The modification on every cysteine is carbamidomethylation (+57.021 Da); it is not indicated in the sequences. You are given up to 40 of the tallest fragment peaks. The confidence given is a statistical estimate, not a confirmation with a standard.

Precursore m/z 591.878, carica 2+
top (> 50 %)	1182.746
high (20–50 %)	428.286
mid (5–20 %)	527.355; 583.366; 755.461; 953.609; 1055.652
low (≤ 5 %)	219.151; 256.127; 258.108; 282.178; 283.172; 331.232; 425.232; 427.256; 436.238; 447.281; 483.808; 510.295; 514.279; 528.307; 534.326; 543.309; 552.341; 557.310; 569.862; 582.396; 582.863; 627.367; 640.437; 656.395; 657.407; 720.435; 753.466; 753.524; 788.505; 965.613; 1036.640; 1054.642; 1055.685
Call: KTAELLVPLAK
Confidence: high, 99%
Modifications: none
Chemical formula: C55H99N13O15
Intensity explained: 79%
Cleavages seen: 9 of 10
Neutral mass: 1181.741 Da
Order not fixed by the main ion series: A3-E4
Peaks accounted for:
331.23 → y3
428.29 → y4
527.36 → y5
640.44 → y6
753.52 → y7
953.61 → y9
1054.64 → y10
543.31 → b5
656.40 → b6
755.46 → b7
965.61 → b9
1036.64 → b10
283.17 → b3-H2O
582.86 → prec-H2O^2+
583.37 → prec-NH3^2+
1182.75 → prec
427.26 → internal-AELL

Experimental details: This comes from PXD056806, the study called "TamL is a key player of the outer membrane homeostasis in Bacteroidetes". The sample under study is from Flavobacterium johnsoniae. Sample details: medium: CYE medium. Peptides were produced with trypsin as the protease. Mass spectrometer: timsTOF Pro.